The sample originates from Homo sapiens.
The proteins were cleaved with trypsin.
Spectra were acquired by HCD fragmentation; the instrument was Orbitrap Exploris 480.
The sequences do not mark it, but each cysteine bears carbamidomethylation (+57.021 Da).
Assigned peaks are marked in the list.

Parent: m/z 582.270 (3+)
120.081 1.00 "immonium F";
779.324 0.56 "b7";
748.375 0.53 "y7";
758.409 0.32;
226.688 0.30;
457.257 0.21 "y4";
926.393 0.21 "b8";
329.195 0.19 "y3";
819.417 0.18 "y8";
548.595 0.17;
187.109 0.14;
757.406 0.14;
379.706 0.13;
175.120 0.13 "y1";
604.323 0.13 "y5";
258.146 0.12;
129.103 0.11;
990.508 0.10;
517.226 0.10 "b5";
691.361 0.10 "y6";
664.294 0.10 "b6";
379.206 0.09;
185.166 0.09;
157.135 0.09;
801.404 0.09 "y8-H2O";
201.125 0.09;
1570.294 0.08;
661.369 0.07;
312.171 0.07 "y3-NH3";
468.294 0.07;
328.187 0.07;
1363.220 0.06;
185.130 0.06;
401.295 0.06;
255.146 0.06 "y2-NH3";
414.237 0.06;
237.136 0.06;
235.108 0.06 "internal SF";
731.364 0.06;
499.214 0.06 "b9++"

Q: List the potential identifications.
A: KGTDDFDFAGSFQGPR, 0.99

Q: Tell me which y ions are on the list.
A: y1, y3, y4, y5, y6, y7 and y8.

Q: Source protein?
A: CCAAT/enhancer-binding protein zeta (CEBPZ, Q03701), residues 949 to 964.

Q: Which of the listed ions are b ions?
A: b5, b6, b7, b8 and b9.

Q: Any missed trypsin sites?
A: 1 found, after K1.